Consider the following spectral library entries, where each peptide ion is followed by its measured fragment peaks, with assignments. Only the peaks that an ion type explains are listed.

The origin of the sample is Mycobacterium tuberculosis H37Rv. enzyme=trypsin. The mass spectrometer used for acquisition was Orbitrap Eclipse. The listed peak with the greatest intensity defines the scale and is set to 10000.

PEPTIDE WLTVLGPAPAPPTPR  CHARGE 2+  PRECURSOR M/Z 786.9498
* 159.091/1160 = W immonium
* 171.113/521 = int LG
* 175.119/1202 = y1
* 201.123/535 = int TV
* 255.150/787 = y2-NH3
* 268.167/424 = int LGP
* 272.175/2242 = y2
* 300.170/1592 = b2
* 383.208/1633 = b3-H2O
* 401.218/1628 = b3
* 482.278/1205 = b4-H2O
* 567.328/1285 = y5
* 652.385/807 = b6-H2O
* 735.417/2389 = y7
* 903.506/5864 = y9
* 960.528/10000 = y10
* 1073.611/4592 = y11
* 1172.673/1543 = y12
* 1273.733/1874 = y13
Est. probability: 0.99

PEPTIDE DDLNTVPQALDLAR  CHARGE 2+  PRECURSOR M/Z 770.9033
* 175.119/683 = y1
* 198.087/227 = int NT-H2O
* 201.123/312 = int TV
* 216.097/363 = int NT
* 226.117/225 = int PQ
* 228.135/407 = int LN
* 231.061/360 = b2
* 297.156/1013 = int PQA
* 344.146/291 = b3
* 359.241/597 = y3
* 396.226/295 = int VPQA
* 442.254/341 = y8²⁺
* 458.190/334 = b4
* 474.267/258 = y4
* 525.266/232 = int PQALD
* 541.227/1406 = b5-H2O
* 559.235/753 = b5
* 640.298/481 = b6-H2O
* 866.477/271 = y8-NH3
* 883.500/10000 = y8
* 982.567/878 = y9
Est. probability: 0.99

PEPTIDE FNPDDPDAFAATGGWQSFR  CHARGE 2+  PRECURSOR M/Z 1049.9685
* 120.081/2656 = F immonium
* 175.118/961 = y1
* 185.092/461 = int PD-CO
* 212.103/354 = int NP
* 213.086/2211 = int PD
* 234.122/407 = a2
* 244.130/329 = int AAT
* 245.091/768 = b2-NH3
* 262.118/2163 = b2
* 284.124/1841 = int PDA
* 322.187/656 = y2
* 328.114/10000 = int PDD
* 342.145/364 = b3-NH3
* 399.150/511 = int DPDA
* 409.220/1407 = y3
* 431.194/1022 = int PDAF
* 442.159/573 = int NPDD
* 457.169/431 = b4-NH3
* 537.278/898 = y4
* 540.194/1379 = int PDDPD
* 572.193/575 = b5-NH3
* 611.232/1666 = int PDDPDA
* 706.324/322 = y5-NH3
* 723.356/632 = y5
* 780.381/1014 = y6
* 837.400/3682 = y7
* 919.418/1234 = y17²⁺
* 919.915/2014 = y17²⁺ isotope
* 938.448/4326 = y8
* 1009.484/5645 = y9
* 1080.522/7710 = y10
* 1227.589/4353 = y11
* 1281.610/431 = y12-NH3
* 1298.628/3140 = y12
* 1413.659/823 = y13
* 1510.706/3003 = y14
* 1511.709/3230 = y14 isotope
Est. probability: 0.99